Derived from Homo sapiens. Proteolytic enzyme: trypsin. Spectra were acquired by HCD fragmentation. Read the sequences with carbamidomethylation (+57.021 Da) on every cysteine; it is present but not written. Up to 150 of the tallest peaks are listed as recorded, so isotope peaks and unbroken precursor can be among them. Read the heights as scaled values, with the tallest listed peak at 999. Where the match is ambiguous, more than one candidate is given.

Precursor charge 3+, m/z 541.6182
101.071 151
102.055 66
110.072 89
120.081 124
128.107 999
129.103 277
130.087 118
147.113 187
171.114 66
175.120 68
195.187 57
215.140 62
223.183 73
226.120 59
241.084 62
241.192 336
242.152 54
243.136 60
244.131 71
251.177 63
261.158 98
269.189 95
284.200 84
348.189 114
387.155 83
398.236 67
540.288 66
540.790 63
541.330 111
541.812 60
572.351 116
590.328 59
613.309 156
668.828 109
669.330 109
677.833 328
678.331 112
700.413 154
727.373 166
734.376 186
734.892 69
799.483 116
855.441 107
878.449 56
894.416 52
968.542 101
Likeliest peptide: [Acetyl]-LLEEQLQHEISNK (0.99)
Mods: acetylation on the N-terminus
Elemental formula: C70H115N19O25
Calculated mass: 1621.8312 Da
Mass error: +1.0 ppm
Intensity explained: 74%
Backbone bonds with an ion: 9 of 12
From protein: Kinectin (KTN1, Q86UP2)
Observed mass: 1621.833 Da
Annotation:
101.071  imm. Q
102.055  imm. E
110.072  imm. H
128.107  a1
129.103  y1-18
130.087  y1-17
147.113  y1
215.140  internal-LE-28
241.192  a2
242.152  internal-QL
243.136  internal-LE
244.131  y2-17
251.177  b2-18
261.158  y2
269.189  b2
348.189  y3
387.155  internal-EEQ
398.236  b3
590.328  y5
613.309  y10^2
668.828  y11-18^2
669.330  y11-17^2
677.833  y11^2
678.331  y11^2 iso1
727.373  y6
734.376  y12^2
855.441  y7
878.449  b7-18